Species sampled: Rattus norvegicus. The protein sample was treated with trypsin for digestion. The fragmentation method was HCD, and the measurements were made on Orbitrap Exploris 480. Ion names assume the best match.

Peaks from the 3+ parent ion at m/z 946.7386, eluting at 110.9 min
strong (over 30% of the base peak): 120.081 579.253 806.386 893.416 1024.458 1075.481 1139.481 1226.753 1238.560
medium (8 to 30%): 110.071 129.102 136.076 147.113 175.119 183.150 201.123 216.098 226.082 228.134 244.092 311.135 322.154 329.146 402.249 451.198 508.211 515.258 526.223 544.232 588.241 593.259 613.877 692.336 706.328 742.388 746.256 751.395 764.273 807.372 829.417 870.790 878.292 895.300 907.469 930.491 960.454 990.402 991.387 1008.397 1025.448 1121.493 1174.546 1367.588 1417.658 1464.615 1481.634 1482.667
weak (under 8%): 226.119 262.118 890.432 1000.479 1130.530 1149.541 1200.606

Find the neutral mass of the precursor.
The value is 2837.194 Da, the product of (m/z − 1.00728) and 3.

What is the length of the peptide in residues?
The peptide is 24 residues long.

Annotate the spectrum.
175.119 = y1 +R, 322.154 = y2 +M[Oxidation], 451.198 = y3 +E, 579.253 = y4 +Q, 692.336 = y5 +I, 806.386 = y6 +N, 893.416 = y7 +S, 1024.458 = y8 +M, 1139.481 = y9 +D, 1238.560 = y10 +V, 1367.588 = y11 +E, 1481.634 = y12 +N, 329.146 = b3 +EAQ, 544.232 = b5 +NT, 764.273 = b7 +C[Methylthio]A, 895.300 = b8 +M, 1008.397 = b9 +L, 515.258 = y4-CH4SO, 742.388 = y6-CH4SO, 829.417 = y7-CH4SO, 960.454 = y8-CH4SO, 1075.481 = y9-CH4SO, 1174.546 = y10-CH4SO, 1464.615 = y12-NH3, 311.135 = b3-H2O, 526.223 = b5-H2O, 746.256 = b7-H2O, 878.292 = b8-NH3, 216.098 = int. NT, 226.082 = int. NE-H2O, 228.134 = int. NI, 244.092 = int. NE, 262.118 = int. FN, 120.081 = imm. F

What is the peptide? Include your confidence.
EAQNTC[Methylthio]AMLTTFNEVDMSNIQEM[Oxidation]R (confident, 99%)

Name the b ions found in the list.
b3, b5, b7, b8 and b9.

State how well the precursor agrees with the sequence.
The theoretical value, m/z 946.7339, yields a relative error of +5.0 ppm.

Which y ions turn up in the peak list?
y1, y2, y3, y4, y5, y6, y7, y8, y9, y10, y11 and y12.